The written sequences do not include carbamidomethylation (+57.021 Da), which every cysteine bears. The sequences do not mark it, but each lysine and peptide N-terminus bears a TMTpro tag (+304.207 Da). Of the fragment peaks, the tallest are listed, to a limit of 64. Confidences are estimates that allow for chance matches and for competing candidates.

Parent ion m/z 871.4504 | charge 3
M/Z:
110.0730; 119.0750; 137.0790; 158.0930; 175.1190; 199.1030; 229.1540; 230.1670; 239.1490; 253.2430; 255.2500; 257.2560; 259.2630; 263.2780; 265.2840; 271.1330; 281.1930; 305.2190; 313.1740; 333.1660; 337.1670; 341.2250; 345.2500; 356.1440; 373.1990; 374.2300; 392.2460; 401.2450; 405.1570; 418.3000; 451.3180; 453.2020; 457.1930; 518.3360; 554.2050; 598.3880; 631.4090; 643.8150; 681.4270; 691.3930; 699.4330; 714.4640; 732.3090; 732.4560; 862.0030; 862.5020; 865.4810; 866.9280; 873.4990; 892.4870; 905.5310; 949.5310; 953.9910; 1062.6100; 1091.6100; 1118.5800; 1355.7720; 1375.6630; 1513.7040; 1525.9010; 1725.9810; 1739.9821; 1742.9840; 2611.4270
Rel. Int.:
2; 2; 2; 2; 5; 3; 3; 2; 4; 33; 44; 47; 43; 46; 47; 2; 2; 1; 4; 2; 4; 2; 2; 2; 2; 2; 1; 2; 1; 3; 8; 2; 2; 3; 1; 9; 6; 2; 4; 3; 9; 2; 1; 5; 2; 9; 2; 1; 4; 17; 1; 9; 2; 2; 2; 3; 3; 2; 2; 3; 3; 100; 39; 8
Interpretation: NVITCPEEESSLSYTFK [fairly high]
Modified residues: only the fixed ones | Precursor mass error: -1.6 ppm | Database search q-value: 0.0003 | Neutral mass: 2611.329 Da | Stretches of unproven order: N1-I3, P6-E7, E8-S11
Ion assignments:
y1 451.3180
y2 598.3880
b3 631.4090
y3-H2O 681.4270
y3 699.4330
b4 732.4560
y4 862.5020
b5 892.4870
y5 949.5310
y6 1062.6100
b7 1118.5800

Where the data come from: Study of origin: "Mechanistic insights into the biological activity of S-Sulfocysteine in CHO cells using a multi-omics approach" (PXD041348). Origin (species): Cricetulus griseus. Sample conditions: run type: fraction series; strain: CHO-K1 GS; material: cells; extract: tryptic peptides, high pH reversed-phase fraction; fraction: fraction 3. Enzymatic digestion was performed using trypsin. MS instrument: timsTOF Pro.